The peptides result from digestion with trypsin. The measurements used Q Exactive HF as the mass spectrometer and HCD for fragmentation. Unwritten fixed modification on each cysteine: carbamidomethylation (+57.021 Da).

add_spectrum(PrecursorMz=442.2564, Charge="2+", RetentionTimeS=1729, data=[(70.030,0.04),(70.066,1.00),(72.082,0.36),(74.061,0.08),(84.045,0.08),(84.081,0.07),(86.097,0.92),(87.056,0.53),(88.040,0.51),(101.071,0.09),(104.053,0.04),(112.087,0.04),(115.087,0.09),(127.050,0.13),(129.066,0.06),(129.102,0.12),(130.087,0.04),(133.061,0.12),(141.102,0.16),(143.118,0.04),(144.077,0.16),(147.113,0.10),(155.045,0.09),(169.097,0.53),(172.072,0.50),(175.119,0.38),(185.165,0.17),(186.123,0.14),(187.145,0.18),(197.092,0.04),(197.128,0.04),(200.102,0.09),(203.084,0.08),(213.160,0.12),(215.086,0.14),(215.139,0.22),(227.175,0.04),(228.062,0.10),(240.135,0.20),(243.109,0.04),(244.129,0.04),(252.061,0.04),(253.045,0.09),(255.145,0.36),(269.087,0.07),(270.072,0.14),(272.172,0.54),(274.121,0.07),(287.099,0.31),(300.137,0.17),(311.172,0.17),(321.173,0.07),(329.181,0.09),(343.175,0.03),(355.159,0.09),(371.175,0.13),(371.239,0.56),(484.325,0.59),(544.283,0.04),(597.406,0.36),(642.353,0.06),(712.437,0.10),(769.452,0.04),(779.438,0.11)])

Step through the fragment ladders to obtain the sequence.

Precursor at m/z 442.2564 and 2+, hence neutral mass 882.498 Da.

Starting from water plus a proton (19.018), the y series reads from the C-terminus:
y1 175.119: +156.101 = R
y2 272.172: +97.053 = P
y3 371.239: +99.067 = V
y4 484.325: +113.086 = L/I
y5 597.406: +113.081 = L/I
y6 712.437: +115.031 = D
y7 769.452: +57.015 = G
From the last y ion to the intact peptide (MH+): 114.05 = N

Starting from a proton (1.007), the b series reads from the N-terminus:
b2 172.072: +171.065 = a gap that could be G + N
b3 287.099: +115.027 = D

The peptide in the match is NGDLLVPR, at 882.492 Da by calculation. The ladders do not distinguish L from I.

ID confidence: 0.99
Peak labels: 70.066 imm P; 72.082 imm V; 86.097 imm L/I; 87.056 a1; 88.040 imm D; 112.087 imm R-NH3; 144.077 a2; 155.045 b2-NH3; 172.072 b2; 175.119 y1; 185.165 internal LV-CO; 197.128 internal VP; 213.160 internal LV; 227.175 internal LL; 255.145 y2-NH3; 269.087 b3-H2O; 270.072 b3-NH3; 272.172 y2; 287.099 b3; 371.239 y3; 484.325 y4; 597.406 y5; 712.437 y6; 769.452 y7